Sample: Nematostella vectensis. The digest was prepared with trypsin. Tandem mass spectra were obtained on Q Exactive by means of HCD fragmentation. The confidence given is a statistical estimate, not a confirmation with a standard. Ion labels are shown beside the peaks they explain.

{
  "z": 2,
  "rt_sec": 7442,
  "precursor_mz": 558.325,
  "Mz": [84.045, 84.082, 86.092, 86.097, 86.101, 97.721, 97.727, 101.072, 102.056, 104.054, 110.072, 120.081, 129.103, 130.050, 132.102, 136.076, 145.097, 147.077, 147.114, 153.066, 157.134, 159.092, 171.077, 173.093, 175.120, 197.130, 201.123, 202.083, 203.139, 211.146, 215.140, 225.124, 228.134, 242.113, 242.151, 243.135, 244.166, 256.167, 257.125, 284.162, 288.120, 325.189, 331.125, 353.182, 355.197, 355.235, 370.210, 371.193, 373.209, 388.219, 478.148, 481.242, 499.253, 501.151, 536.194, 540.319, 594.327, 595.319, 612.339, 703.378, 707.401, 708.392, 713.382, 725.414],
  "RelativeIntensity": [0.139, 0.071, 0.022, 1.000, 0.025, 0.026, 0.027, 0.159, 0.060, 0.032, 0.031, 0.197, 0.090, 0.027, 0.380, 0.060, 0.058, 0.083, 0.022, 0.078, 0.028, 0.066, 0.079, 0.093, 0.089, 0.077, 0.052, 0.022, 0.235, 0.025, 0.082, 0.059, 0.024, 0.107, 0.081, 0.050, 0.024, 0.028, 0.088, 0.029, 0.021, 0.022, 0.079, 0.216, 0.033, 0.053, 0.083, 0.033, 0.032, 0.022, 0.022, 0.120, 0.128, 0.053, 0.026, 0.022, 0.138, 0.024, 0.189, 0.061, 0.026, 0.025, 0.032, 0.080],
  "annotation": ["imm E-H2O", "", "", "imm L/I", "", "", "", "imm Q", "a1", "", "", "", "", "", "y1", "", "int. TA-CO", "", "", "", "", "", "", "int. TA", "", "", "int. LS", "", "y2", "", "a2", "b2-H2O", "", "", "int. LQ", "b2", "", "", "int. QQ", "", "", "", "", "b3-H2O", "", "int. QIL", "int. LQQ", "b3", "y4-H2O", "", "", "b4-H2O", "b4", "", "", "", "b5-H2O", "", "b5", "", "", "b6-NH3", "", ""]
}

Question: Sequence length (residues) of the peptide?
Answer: 10 residues long.

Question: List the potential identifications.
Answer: ELQQILSTAL
Confidence in the match: 0.99

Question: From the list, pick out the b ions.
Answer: b2, b3, b4 and b5.

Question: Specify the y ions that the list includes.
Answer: y1 and y2.